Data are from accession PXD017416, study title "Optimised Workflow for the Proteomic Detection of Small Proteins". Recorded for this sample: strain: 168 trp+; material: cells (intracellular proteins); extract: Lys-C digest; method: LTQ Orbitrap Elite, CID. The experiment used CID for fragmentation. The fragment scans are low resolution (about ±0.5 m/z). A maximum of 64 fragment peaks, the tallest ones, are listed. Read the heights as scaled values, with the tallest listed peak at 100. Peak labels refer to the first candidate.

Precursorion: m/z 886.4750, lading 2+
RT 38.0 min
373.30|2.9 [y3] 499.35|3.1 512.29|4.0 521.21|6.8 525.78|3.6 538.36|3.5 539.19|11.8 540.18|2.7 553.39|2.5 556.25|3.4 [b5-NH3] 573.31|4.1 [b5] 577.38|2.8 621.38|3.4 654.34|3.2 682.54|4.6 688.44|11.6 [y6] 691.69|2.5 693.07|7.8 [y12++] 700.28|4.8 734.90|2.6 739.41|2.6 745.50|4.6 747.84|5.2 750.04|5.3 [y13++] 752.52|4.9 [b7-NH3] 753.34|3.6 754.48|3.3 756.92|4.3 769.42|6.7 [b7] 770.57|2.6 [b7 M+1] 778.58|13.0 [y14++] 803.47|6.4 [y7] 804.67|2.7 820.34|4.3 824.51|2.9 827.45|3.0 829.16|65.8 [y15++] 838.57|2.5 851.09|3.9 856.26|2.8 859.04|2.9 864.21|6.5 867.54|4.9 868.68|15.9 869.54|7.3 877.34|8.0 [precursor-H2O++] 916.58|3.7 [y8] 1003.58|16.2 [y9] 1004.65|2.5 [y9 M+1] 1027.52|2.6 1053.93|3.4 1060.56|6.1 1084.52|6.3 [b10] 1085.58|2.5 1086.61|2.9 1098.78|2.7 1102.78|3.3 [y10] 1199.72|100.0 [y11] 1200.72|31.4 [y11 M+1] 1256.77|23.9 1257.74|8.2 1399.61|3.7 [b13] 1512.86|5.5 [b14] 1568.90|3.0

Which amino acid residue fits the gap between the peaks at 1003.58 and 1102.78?
The separation is 99.20, consistent with valine (V) at residue mass 99.07.

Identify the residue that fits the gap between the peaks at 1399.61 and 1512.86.
With a residue mass of 113.08, leucine or isoleucine (L/I) matches the gap of 113.25.

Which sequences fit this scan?
DTGNK[+57.0215]PVSLDSVELIK
Chance of being right: 90%

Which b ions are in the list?
b5, b7, b10, b13 and b14.

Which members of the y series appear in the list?
y3, y6, y7, y8, y9, y10, y11, y12, y13, y14 and y15.